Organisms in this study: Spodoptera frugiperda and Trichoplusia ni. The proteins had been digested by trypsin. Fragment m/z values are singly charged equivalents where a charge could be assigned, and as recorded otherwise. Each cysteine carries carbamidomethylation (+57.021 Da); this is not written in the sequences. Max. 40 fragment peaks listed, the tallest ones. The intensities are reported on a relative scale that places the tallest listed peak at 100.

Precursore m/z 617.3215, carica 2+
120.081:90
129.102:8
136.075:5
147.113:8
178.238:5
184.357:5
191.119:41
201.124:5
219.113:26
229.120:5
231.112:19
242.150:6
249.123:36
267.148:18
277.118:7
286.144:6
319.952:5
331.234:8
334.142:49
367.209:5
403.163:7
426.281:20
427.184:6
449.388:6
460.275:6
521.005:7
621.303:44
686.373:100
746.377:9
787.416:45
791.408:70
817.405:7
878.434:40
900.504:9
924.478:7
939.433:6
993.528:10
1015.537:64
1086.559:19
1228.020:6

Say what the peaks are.
y1 +K 147.113
y3 +AL 331.234
y4 +E 460.275
y6 +PE 686.373
y7 +T 787.416
y8 +L 900.504
y9 +D 1015.537
y10 +A 1086.559
b2 +FA 219.113
b3 +D 334.142
y1-H2O 129.102
a2 191.119
int DL-CO 201.124
int DL 229.120
int PEEA 427.184
imm(F) 120.081

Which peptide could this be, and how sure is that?
FADLTPEEALK
Confidence: 0.99
Competing matches: none in contention